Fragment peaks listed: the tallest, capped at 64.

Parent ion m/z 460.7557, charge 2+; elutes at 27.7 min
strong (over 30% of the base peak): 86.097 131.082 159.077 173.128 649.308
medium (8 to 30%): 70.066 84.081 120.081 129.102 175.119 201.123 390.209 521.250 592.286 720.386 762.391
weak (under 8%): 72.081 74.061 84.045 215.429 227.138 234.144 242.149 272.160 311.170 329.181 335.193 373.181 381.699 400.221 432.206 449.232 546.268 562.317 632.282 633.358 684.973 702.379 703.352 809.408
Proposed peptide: SLSALNTSK
Probability correct: 99%
Chemical formula: C38H69N11O15 | Monoisotopic mass: 919.4975 Da | Bond coverage: 6 of 8 | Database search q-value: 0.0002 | Protein: Zinc finger protein 654 (Znf654, Q9DAU9) | Position in protein: 523-531 | Species: Mus musculus | Measured neutral mass: 919.497 Da
What each peak is: 74.061 -> imm T, 84.081 -> imm K-NH3, 86.097 -> imm L/I, 129.102 -> y1-H2O, 173.128 -> a2, 201.123 -> b2, 234.144 -> y2, 272.160 -> int(LSA), 311.170 -> int(LNT-H2O), 329.181 -> int(LNT), 335.193 -> y3, 432.206 -> y4-NH3, 449.232 -> y4, 562.317 -> y5, 633.358 -> y6, 702.379 -> y7-H2O, 703.352 -> y7-NH3, 720.386 -> y7

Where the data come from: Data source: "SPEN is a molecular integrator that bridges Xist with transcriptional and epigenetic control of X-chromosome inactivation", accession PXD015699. Species sampled: Mus musculus. Sample details: material: nuclear extract; extract: GFP-trap immunoprecipitate. The digestion used trypsin. Peptides were fragmented with HCD and the spectra were recorded on Q Exactive HF-X.